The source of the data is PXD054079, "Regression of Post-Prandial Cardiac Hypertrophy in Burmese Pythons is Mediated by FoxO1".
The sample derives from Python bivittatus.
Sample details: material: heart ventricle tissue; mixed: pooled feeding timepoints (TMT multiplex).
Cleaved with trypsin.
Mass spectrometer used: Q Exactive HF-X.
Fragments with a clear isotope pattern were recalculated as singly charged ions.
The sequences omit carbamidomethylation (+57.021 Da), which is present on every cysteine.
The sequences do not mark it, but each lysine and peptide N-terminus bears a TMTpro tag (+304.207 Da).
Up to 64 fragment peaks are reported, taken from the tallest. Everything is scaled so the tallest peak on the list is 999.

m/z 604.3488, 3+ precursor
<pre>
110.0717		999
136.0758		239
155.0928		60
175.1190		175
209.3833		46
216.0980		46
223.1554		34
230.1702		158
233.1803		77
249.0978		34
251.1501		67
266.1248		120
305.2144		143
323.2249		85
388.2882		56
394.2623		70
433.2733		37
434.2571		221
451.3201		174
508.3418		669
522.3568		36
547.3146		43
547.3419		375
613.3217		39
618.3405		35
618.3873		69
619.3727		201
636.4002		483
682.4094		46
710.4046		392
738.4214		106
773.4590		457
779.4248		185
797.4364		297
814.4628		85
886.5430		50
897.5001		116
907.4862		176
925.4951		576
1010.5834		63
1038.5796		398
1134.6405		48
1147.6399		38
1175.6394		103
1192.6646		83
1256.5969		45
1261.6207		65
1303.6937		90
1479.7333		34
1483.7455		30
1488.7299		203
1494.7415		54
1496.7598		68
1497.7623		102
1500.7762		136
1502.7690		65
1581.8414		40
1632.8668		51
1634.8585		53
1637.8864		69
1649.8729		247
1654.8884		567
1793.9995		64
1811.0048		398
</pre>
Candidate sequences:
* ELYSQLHQGK [confident, 99%]
Modifications: only the fixed ones; Chemical formula: C69[13C]14H133N17[15N]4O23; Calculated monoisotopic mass: 1810.0234 Da; Explained intensity: 66%; Cleavages seen: 9 of 9; Source protein: Plectin isoform X1 (LOC103048428, A0A9F3QTW4); Residues: 3005-3014; Measured neutral mass: 1810.025 Da
Peak identities:
imm. H 110.0717
imm. Y 136.0758
SQ internal 216.0980
LH-CO internal 223.1554
LH internal 251.1501
HQ internal 266.1248
whole tag 305.2144
b1+ 434.2571
y1+ 451.3201
y2+ 508.3418
b2+ 547.3419
y3-H2O+ 618.3873
y3-NH3+ 619.3727
y3+ 636.4002
a3+ 682.4094
b3+ 710.4046
y4+ 773.4590
b4-H2O+ 779.4248
b4+ 797.4364
y5+ 886.5430
a5+ 897.5001
b5-H2O+ 907.4862
b5+ 925.4951
a6+ 1010.5834
b6+ 1038.5796
a7+ 1147.6399
b7+ 1175.6394
b8+ 1303.6937